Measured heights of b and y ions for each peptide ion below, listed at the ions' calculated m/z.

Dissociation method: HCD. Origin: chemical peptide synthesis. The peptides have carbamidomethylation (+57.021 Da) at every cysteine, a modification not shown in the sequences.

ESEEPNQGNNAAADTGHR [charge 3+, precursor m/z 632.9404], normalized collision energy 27
175.1190	1	y1
217.0819	3	b2
235.6271	1	y4(2+)
293.1406	1	y5(2+)
312.1779	1	y2
328.6592	2	y6(2+)
346.1245	5	b3
364.1777	3	y7(2+)
369.1993	2	y3
399.6963	1	y8(2+)
456.7177	1	y9(2+)
470.2470	5	y4
475.1671	3	b4
513.7392	1	y10(2+)
542.2499	11	y11(2+)
585.2739	6	y5
606.2792	4	y12(2+)
656.3110	11	y6
663.3007	5	y13(2+)
686.2628	1	b6
711.8271	100	y14(2+)
727.3482	14	y7
776.3484	6	y15(2+)
798.3853	4	y8
814.3214	1	b7
840.8697	4	y16(2+)
871.3428	1	b8
884.3857	2	y17(2+)
912.4282	2	y9
985.3857	1	b9
1026.4712	1	y10
1083.4926	2	y11
1099.4287	1	b10
1170.4658	1	b11
1211.5511	1	y12
1241.5029	1	b12

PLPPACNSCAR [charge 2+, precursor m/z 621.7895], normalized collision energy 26
175.1190	1	y1
211.1441	4	b2
308.1969	1	b3
468.1947	3	y8(2+)
516.7211	100	y9(2+)
573.2631	2	y10(2+)
837.3923	1	b8
838.3294	1	y7
935.3822	5	y8
1032.4349	9	y9

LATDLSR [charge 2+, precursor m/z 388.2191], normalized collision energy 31
175.1190	9	y1
185.1284	30	b2
262.1510	8	y2
286.1761	3	b3
296.1585	2	y5(2+)
375.2350	46	y3
401.2031	10	b4
490.2620	23	y4
591.3097	100	y5
662.3468	57	y6

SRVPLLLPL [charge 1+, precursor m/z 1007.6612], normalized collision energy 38
229.1547	47	y2
244.1404	100	b2
342.2387	10	y3
343.2088	33	b3
553.3456	22	b5
665.4596	17	y6
666.4297	49	b6
779.5138	38	b7
876.5665	4	b8

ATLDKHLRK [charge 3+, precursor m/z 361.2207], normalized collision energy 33
147.1128	29	y1
173.0921	17	b2
277.1821	27	y4(2+)
303.2139	10	y2
341.2296	32	y5(2+)
398.7430	62	y6(2+)
416.2980	43	y3
455.2851	24	y7(2+)
505.8089	8	y8(2+)
553.3569	100	y4
681.4518	24	y5
779.4410	12	b7
796.4788	56	y6